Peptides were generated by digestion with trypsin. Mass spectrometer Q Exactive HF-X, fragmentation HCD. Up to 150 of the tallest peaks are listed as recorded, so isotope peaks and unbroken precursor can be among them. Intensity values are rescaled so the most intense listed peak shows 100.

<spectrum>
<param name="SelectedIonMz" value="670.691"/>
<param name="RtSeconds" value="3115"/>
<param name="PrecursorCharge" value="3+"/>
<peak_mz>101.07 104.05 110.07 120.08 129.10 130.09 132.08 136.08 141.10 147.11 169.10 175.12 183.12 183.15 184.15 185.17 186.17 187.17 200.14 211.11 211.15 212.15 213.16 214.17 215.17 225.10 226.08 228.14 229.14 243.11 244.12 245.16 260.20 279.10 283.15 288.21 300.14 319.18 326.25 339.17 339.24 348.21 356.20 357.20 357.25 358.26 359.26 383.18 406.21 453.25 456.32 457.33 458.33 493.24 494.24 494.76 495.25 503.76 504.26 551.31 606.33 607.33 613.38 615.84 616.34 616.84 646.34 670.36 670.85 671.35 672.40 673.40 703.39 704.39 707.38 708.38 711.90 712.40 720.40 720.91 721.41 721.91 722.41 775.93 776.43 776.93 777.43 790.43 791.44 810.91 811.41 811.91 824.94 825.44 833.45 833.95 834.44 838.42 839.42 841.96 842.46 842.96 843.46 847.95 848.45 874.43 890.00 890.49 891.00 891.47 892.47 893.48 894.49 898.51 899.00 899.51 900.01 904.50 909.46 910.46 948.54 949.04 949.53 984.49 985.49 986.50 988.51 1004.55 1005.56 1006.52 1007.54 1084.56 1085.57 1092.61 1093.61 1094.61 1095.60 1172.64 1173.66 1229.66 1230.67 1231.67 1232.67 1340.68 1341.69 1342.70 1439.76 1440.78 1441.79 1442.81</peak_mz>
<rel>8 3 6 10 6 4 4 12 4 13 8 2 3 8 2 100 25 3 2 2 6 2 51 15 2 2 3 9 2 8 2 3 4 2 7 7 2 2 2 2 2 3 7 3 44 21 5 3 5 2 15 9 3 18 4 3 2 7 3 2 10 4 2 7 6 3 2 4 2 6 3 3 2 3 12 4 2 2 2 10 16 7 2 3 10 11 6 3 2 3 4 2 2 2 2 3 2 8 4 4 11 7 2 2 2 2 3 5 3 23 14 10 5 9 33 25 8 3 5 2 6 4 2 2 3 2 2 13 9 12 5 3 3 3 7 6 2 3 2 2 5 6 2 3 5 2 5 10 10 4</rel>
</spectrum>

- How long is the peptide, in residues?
  18 amino acid residues.

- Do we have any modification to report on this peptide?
  The answer is no.

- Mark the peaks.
  * 104.05 = Imm-M
* 136.08 = Imm-Y
* 175.12 = y1
* 319.18 = y3
* 406.21 = y4
* 493.24 = y5
* 494.24 = y5 13C
* 494.76 = y10-H2O(2+)
* 495.25 = y10-H2O(2+) 13C
* 503.76 = y10(2+)
* 504.26 = y10(2+) 13C
* 551.31 = b9(2+)
* 606.33 = y6
* 607.33 = y6 13C
* 613.38 = b5
* 707.38 = y7
* 708.38 = y7 13C
* 776.43 = b6
* 838.42 = y8
* 839.42 = y8 13C
* 891.47 = b7
* 892.47 = b7 13C
* 893.48 = b7 13C2
* 894.49 = b7 13C3
* 909.46 = y9
* 910.46 = y9 13C
* 988.51 = y10-H2O
* 1004.55 = b8
* 1005.56 = b8 13C
* 1172.64 = b10
* 1173.66 = b10 13C

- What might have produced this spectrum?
  LRELTYDLPAMTISSSGR (confidence 99%)
Likely also present: LVLNQPIHSLGYTDVPLK (3+), giving y1 147.11, b2 213.16, y2 260.20, b3 326.25, y3 357.25, y4 456.32, y6 672.40, y10 1092.61, y11 1229.66